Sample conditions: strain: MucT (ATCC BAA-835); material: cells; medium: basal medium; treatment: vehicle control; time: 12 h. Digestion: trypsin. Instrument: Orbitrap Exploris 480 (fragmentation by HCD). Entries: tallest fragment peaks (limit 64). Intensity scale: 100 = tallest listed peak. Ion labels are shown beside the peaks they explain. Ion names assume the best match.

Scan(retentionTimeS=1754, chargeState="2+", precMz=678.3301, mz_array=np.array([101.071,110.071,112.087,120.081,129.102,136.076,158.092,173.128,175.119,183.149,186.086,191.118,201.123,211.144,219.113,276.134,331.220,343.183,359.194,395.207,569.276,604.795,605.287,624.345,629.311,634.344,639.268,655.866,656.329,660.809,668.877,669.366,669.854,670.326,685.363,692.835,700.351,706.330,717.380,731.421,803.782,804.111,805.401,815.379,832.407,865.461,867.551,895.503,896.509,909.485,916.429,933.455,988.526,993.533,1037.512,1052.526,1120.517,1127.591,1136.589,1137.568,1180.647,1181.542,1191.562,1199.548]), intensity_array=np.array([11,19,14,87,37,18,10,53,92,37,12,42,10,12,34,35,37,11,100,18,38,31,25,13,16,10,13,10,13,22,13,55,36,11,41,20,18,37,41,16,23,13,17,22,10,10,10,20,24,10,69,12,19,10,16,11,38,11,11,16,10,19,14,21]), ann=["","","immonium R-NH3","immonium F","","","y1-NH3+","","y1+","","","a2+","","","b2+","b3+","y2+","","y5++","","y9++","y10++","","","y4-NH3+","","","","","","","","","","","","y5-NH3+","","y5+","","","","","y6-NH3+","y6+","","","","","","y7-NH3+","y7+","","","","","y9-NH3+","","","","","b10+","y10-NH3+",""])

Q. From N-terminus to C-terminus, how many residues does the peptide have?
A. A total of 11 residues.

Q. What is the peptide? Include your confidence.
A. FAGFTDAWERR - almost certain

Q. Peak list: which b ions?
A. b2, b3 and b10.

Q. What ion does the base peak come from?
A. At m/z 359.194: y5++, corresponding to the last 5 residues (AWERR), charge 2+.

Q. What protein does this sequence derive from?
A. Restriction modification system DNA specificity domain (Amuc_1914, B2UNL1), residues 12 to 22.

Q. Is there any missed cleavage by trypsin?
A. Number missed: 1, directly after R10.